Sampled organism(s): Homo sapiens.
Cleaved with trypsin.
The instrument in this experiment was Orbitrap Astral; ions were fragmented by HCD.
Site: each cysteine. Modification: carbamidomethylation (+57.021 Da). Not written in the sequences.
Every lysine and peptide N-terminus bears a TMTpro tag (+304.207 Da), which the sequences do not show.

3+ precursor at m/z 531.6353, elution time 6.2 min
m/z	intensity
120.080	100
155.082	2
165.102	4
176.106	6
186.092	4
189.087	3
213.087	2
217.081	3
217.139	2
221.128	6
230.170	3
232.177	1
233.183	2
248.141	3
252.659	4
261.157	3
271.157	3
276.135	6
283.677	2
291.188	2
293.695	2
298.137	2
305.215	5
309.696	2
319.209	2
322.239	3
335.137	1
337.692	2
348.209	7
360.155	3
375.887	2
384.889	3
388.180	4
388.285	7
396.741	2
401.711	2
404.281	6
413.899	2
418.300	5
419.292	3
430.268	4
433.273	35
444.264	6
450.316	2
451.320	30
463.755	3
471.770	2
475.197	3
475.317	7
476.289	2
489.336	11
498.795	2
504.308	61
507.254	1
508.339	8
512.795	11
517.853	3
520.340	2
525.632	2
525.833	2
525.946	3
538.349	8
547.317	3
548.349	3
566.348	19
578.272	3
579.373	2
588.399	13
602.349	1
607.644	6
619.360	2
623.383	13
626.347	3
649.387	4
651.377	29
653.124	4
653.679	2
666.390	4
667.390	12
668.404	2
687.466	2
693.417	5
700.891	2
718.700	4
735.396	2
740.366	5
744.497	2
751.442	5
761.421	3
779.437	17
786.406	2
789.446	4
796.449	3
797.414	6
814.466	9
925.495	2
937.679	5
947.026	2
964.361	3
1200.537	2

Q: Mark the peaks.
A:
| m/z | ion |
|---|---|
| 451.320 | y1+ |
| 566.348 | y2+ |
| 283.677 | y2++ |
| 667.390 | y3+ |
| 814.466 | y4+ |
| 471.770 | y5++ |
| 433.273 | b1+ |
| 504.308 | b2+ |
| 651.377 | b3+ |
| 779.437 | b4+ |
| 649.387 | y3-H2O+ |
| 796.449 | y4-H2O+ |
| 925.495 | y5-NH3+ |
| 761.421 | b4-H2O+ |
| 623.383 | a3+ |
| 751.442 | a4+ |
| 525.632 | p-H2O+++ |
| 189.087 | internal TD-CO |
| 217.081 | internal TD |
| 248.141 | internal FQ-CO |
| 276.135 | internal FQ |
| 120.080 | imm F |
| 305.215 | tag ion |

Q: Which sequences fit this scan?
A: QAFQFTDK (99%)